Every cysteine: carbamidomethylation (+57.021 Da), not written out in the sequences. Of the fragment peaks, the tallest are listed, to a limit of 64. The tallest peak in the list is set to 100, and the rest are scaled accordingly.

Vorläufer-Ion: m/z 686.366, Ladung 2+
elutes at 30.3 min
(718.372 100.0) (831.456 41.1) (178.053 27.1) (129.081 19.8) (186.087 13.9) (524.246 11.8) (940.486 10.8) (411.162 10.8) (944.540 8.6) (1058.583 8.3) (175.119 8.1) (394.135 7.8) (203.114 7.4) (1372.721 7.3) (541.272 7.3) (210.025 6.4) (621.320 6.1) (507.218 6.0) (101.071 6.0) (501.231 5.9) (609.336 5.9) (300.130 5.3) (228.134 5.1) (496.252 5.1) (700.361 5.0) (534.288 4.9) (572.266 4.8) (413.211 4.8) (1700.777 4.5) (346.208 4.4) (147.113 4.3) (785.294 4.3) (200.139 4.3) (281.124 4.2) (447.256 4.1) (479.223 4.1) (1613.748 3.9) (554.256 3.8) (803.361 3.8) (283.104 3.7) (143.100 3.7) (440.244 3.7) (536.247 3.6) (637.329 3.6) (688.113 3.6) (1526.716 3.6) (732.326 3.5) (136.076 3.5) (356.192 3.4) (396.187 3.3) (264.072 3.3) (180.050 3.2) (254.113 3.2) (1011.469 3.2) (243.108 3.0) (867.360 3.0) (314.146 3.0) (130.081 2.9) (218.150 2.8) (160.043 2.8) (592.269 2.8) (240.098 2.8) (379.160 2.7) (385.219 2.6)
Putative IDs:
1. GAGQNIIPSSTGAAK	0.99
PTMs: none; Molecular formula: C57H98N18O21; Share of listed intensity explained: 57%; Precursor neutral mass: 1370.717 Da; Order not fixed by the main ion series: G1-G3, G12-A13
Labelled peaks: 101.07 (a2) | 147.11 (y1) | 186.09 (b3) | 200.14 (y2-18) | 218.15 (y2) | 228.13 (internal-NI) | 243.11 (internal-QN) | 300.13 (internal-GQN) | 314.15 (b4) | 346.21 (y4) | 356.19 (internal-QNI) | 411.16 (b5-17) | 413.21 (internal-GQNI) | 447.26 (y5) | 501.23 (internal-PSSTGA) | 524.25 (b6-17) | 534.29 (y6) | 541.27 (b6) | 621.32 (y7) | 637.33 (b7-17) | 700.36 (y8-18) | 718.37 (y8) | 831.46 (y9) | 944.54 (y10) | 1058.58 (y11)

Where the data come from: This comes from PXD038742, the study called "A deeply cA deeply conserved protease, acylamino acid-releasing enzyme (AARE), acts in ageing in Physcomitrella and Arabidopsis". Digestion of the proteins employed trypsin. Instrument = Q Exactive.